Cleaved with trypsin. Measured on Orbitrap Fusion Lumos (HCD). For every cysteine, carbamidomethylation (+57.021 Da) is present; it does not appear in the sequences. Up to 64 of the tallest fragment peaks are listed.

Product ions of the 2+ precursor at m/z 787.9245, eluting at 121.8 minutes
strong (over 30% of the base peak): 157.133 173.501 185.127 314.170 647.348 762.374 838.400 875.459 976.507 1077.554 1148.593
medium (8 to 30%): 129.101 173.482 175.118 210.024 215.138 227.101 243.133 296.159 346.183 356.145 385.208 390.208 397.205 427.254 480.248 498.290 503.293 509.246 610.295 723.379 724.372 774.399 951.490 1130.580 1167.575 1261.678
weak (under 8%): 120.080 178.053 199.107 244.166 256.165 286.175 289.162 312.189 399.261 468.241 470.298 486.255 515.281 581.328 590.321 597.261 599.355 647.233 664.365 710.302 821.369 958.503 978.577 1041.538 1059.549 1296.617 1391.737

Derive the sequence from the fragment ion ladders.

Converting the precursor at m/z 787.9245 (2+) to neutral mass gives 1573.834 Da.

y series, reading in from the C-terminus, initial value water plus a proton (19.018):
y1 175.118: +156.100 = R
y2 289.162: +114.044 = N
y3 390.208: +101.046 = T
y4 503.293: +113.085 = L/I
y5 590.321: +87.028 = S
y6 647.348: +57.027 = G
y7 762.374: +115.026 = D
y8 875.459: +113.085 = L/I
y9 976.507: +101.048 = T
y10 1077.554: +101.047 = T
y11 1148.593: +71.039 = A
y12 1261.678: +113.085 = L/I
Whole peptide (MH+) minus the last y ion: 313.16 = an unassigned stretch

b series, N-terminal end first, starting from the mass of a proton (1.007):
b2 185.127: +184.120 = possibly A + L/I
b3 314.170: +129.043 = E
b4 427.254: +113.084 = L/I
b5 498.290: +71.036 = A

Result: [184.120]ELATTLDGSLTNR, incomplete where a mass is shown. L is written for L/I.

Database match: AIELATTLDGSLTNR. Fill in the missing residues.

184.120: AI, 184.121 by calculation
Its calculated mass is 1573.831 Da, and the precursor gives 1573.834.

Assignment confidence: very high
Fragment annotation: y10 = 1077.554, y7 = 762.374, y6 = 647.348, b3 = 314.170, y11 = 1148.593, y9 = 976.507, b2 = 185.127, y8 = 875.459, a2 = 157.133, b4 = 427.254, internal IE = 243.133, y12 = 1261.678, y3 = 390.208, y1 = 175.118, y11-H2O = 1130.580, y4 = 503.293, internal TL = 215.138, b5 = 498.290, b3-H2O = 296.159, y9-NH3^2 = 480.248, a4 = 399.261, y2 = 289.162, y5 = 590.321, y10-H2O = 1059.549, y9-H2O = 958.503, b6-H2O = 581.328, a3 = 286.175, a5 = 470.298